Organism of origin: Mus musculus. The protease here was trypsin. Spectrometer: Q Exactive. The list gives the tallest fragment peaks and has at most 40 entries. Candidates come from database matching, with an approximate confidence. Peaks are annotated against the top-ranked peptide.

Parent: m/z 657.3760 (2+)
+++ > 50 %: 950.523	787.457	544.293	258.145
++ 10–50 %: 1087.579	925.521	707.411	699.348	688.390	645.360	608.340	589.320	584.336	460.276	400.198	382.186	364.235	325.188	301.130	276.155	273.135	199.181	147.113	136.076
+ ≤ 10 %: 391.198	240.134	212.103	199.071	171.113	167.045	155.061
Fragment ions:
136.076,immonium Y
147.113,y1
199.181,a2
258.145,y2-H2O
273.135,internal HY-CO
276.155,y2
301.130,internal HY
364.235,b3
400.198,internal HYV
460.276,y4
544.293,y9^2
589.320,y5
688.390,y6
787.457,y7
925.521,b8
950.523,y8
1087.579,y9
Proposed sequence: IIHYVVEALEK (99%)
Elemental formula: C62H100N14O17
Mass error: -1.2 ppm
Share of listed intensity explained: 75%
Cleavages seen: 9 of 10
Protein: Titin (Ttn, A2ASS6)
Protein positions: 28195-28205
Protein's organism: Mus musculus
Order not fixed by the main ion series: none